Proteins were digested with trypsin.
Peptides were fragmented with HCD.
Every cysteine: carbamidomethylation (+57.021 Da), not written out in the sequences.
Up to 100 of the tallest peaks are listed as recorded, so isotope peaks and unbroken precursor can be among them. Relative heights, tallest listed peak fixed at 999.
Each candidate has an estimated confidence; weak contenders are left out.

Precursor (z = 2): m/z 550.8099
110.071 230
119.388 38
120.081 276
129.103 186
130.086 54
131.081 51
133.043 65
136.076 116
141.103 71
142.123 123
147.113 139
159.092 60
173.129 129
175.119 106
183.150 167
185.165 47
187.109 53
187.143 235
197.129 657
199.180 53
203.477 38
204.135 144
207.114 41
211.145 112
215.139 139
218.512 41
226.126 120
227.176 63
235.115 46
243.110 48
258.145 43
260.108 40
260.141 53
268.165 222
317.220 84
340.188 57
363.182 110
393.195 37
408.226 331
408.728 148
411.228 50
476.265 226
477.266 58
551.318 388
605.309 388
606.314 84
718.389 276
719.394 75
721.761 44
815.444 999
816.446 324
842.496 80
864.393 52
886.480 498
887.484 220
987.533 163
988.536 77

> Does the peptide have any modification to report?
Negative.

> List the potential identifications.
LTAPLEIGMR
How sure: 99%
Other candidates: none in contention

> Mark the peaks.
175.119 y1, 183.150 int PL-CO, 187.143 a2, 197.129 b2-H2O, 211.145 int PL, 215.139 b2, 268.165 b3-H2O, 340.188 int PLE, 363.182 y3, 408.226 y7++, 408.728 y7++ M+1, 476.265 y4, 477.266 y4 M+1, 605.309 y5, 606.314 y5 M+1, 718.389 y6, 719.394 y6 M+1, 815.444 y7, 816.446 y7 M+1, 886.480 y8, 887.484 y8 M+1, 987.533 y9, 988.536 y9 M+1